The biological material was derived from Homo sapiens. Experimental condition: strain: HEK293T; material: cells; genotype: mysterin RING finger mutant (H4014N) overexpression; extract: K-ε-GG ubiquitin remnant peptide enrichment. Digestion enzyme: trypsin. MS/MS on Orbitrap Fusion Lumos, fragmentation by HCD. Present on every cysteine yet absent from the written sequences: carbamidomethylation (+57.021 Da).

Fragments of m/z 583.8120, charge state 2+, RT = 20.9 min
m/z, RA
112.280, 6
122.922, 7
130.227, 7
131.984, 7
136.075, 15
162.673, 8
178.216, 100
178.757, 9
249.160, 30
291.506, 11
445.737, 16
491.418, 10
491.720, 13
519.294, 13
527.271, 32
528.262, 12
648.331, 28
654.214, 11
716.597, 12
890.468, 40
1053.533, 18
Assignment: IYK(+114.04)TDREK (highly likely, 90%)
Chemical formula: C50H83N15O17
Precursor error: +0.3 ppm
Protein: Ubiquitin-conjugating enzyme E2 D2 (UBE2D2, P62837)
Organism: Homo sapiens
Precursor neutral mass: 1165.609 Da
Order not shown by the fragments: T4-K8
Annotation:
136.075  immonium Y
249.160  a2
445.737  y6++
519.294  b3
527.271  y7++
648.331  y5
890.468  y6
1053.533  y7